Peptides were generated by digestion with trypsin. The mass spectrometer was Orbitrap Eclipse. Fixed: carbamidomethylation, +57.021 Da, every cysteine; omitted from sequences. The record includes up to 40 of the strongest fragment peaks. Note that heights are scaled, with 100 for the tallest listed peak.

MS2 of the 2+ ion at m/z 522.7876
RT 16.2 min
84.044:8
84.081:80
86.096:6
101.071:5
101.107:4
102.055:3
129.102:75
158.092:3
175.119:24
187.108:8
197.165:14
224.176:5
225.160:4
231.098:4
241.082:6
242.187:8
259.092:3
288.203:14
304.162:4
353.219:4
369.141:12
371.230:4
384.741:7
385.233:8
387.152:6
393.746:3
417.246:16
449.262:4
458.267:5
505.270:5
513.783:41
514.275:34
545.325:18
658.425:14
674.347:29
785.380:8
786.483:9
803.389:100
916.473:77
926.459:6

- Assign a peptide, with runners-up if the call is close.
  KLEEQLER (99%)

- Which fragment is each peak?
  175.119 = y1 +R; 304.162 = y2 +E; 417.246 = y3 +L; 674.347 = y5 +EQ; 803.389 = y6 +E; 916.473 = y7 +L; 242.187 = b2 +KL; 371.230 = b3 +E; 158.092 = y1-NH3; 785.380 = y6-H2O; 224.176 = b2-H2O; 225.160 = b2-NH3; 353.219 = b3-H2O; 101.107 = a1; 513.783 = precursor-H2O^2; 514.275 = precursor-NH3^2; 231.098 = int(EE-CO); 241.082 = int(EE-H2O); 259.092 = int(EE); 369.141 = int(EEQ-H2O); 387.152 = int(EEQ); 84.044 = imm. E-H2O; 84.081 = imm. K-NH3; 86.096 = imm. L/I; 101.071 = imm. Q; 102.055 = imm. E

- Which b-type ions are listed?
  b2 and b3.

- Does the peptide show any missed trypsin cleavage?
  The count is 1, after K1.

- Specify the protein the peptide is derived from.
  Remorin (KIW84_065390, A0A9D4WFA4, Pisum sativum), residues 133 to 140.